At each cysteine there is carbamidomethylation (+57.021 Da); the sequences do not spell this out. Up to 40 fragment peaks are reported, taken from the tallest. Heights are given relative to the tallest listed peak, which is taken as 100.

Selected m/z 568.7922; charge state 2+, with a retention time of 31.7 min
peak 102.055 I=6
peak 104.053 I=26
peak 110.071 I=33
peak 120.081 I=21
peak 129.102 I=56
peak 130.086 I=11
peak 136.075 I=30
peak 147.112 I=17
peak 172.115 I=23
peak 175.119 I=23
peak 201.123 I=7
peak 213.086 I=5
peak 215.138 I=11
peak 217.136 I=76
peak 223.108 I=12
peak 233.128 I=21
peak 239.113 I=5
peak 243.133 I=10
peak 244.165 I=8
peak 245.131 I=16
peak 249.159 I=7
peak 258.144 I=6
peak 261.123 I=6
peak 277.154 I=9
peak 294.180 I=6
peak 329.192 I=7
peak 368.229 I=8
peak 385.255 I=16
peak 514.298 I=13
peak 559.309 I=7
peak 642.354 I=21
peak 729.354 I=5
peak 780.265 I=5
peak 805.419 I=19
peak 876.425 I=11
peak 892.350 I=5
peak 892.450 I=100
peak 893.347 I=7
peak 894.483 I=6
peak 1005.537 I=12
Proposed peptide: MLSYQEPLR (99%)
Modified residues: none
Monoisotopic mass: 1135.5696 Da
Cleavages seen: 7 of 8
Measured neutral mass: 1135.570 Da
Stretches of unproven order: P7-L8
Assignments:
892.450 → y7
217.136 → a2
136.075 → imm Y
104.053 → imm M
175.119 → y1
642.354 → y5
805.419 → y6
245.131 → b2
385.255 → y3
514.298 → y4
1005.537 → y8
368.229 → y3-NH3
201.123 → LS internal
102.055 → imm E

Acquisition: Proteolytic enzyme: trypsin. What were the spectra measured on? Q Exactive HF-X.